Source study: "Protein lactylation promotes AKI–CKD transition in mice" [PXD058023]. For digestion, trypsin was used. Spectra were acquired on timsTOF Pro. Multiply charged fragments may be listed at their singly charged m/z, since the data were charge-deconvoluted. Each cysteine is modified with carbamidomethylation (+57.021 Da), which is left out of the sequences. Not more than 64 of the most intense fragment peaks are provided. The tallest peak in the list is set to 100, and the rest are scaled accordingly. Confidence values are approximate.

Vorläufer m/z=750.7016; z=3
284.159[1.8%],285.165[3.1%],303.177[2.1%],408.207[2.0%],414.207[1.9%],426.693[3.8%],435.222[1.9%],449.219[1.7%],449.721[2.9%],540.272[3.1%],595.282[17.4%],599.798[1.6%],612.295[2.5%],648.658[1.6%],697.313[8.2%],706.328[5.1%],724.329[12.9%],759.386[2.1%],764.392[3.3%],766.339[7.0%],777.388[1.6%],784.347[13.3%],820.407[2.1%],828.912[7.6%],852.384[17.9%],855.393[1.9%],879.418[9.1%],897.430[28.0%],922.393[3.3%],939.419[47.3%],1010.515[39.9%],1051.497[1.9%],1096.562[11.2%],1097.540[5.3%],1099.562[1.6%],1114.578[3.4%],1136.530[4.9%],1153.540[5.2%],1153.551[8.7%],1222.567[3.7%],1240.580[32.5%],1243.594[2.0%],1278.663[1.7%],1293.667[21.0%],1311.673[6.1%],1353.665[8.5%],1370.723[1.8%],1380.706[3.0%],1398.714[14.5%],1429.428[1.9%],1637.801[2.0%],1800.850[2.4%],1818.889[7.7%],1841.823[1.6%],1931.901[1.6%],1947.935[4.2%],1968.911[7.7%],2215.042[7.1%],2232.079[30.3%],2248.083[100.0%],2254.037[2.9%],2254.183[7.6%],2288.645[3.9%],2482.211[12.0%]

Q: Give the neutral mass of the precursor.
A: Subtract 1.00728 from the m/z and multiply the result by 3: 2249.083 Da.

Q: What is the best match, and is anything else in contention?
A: HTESLESLLSK[+86.0368]SQEYEQR (confidence 90%)

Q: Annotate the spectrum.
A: 285.165 [y2-H2O], 303.177 [y2], 414.207 [y3-H2O], 426.693 [y6++], 449.219 [b8++], 540.272 [b10-H2O++], 595.282 [y4], 697.313 [b6], 724.329 [y5], 766.339 [b7-H2O], 777.388 [y12++], 784.347 [b7], 852.384 [y6], 879.418 [b8-H2O], 897.430 [b8], 922.393 [y7-NH3], 939.419 [y7], 1010.515 [b9], 1097.540 [b10], 1136.530 [y8-NH3], 1153.551 [y8], 1222.567 [y9-H2O], 1240.580 [y9], 1293.667 [b11-H2O], 1311.673 [b11], 1353.665 [y10], 1370.723 [a12], 1380.706 [b12-H2O], 1398.714 [b12], 1637.801 [b14-H2O], 1800.850 [b15-H2O], 1818.889 [b15], 1947.935 [b16]

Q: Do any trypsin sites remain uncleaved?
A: Zero.